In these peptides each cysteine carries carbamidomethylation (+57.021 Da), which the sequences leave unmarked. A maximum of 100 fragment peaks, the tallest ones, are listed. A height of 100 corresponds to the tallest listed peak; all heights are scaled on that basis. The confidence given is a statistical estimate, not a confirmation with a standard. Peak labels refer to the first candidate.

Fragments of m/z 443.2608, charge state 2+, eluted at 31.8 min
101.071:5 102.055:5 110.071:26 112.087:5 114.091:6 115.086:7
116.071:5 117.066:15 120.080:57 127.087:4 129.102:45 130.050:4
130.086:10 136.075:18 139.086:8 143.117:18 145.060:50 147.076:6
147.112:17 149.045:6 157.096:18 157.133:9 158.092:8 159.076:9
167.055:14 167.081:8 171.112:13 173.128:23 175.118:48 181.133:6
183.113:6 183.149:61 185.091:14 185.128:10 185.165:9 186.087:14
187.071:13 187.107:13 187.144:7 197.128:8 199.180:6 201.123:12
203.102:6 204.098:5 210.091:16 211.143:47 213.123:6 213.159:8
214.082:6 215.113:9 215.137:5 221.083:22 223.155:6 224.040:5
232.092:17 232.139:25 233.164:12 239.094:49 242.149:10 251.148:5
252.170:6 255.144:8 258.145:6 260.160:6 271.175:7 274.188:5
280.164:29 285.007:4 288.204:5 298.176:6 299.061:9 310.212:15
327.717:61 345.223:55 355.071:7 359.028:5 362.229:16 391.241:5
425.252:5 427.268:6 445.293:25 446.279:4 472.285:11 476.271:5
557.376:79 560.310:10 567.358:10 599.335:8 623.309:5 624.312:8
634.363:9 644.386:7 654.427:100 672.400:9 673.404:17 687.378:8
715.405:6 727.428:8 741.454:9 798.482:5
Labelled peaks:
175.118: y1
232.139: y2
345.223: y3
557.376: y5
654.427: y6
327.717: y6++
741.454: y7
798.482: y8
145.060: b2
232.092: b3
158.092: y1-NH3
215.113: y2-NH3
427.268: y4-NH3
362.229: y7-H2O++
214.082: b3-H2O
117.066: a2
204.098: a3
280.164: internal-SPL-H2O
298.176: internal-SPL
310.212: internal-PLV
112.087: Imm-R-NH3
Potential peptides:
1. SGSPLVIGR - very strong
Chemical formula: C38H68N12O12; Share of listed intensity explained: 38%; Bond coverage: 7 of 8; Neutral mass: 884.507 Da

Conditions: The proteins were cleaved with trypsin. The instrument used was Q Exactive HF-X.